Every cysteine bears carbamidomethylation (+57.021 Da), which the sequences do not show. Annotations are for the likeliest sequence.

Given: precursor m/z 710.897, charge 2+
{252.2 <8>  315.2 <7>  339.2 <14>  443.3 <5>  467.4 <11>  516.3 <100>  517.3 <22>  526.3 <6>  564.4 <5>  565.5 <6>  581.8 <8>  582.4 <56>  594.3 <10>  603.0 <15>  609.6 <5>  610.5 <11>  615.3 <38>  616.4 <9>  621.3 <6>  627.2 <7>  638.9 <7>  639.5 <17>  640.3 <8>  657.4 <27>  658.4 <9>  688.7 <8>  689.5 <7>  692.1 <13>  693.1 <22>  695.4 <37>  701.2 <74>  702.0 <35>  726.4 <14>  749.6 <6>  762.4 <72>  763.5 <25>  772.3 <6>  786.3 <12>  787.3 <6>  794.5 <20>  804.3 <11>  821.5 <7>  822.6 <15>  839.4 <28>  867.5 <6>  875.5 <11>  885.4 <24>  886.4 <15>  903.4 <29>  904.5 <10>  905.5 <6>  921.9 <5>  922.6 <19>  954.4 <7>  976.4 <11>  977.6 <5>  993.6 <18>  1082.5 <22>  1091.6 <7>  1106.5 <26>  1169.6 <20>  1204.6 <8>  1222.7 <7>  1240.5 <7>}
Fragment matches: 252.2: y2, 339.2: y3, 467.4: y4, 582.4: y5, 695.4: y6, 794.5: y7, 922.6: y8, 993.6: y9, 1106.5: y10, 315.2: b3, 627.2: b6, 726.4: b7, 839.4: b8, 954.4: b9, 1082.5: b10, 1169.6: b11, 564.4: y5-H2O, 609.6: b6-H2O, 821.5: b8-H2O, 822.6: b8-NH3, 1222.7: b12-H2O, 610.5: y11²⁺ or b6-NH3
Candidate: NSILAQVLDQSAR[Label:13C(6)]
Probability correct: 99%
Taxon: Mus musculus
Observed mass: 1419.779 Da

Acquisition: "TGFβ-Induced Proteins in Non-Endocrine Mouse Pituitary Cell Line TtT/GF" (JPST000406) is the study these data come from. The analysed material came from Mus musculus. Conditions of this sample: strain: TtT/GF; material: cultured cells; silac mix: vehicle (light) and TGFβ (heavy); fraction: fraction 8. The enzyme used for digestion was trypsin. Instrument = LTQ Orbitrap. Fragment m/z values are accurate only to about 0.5.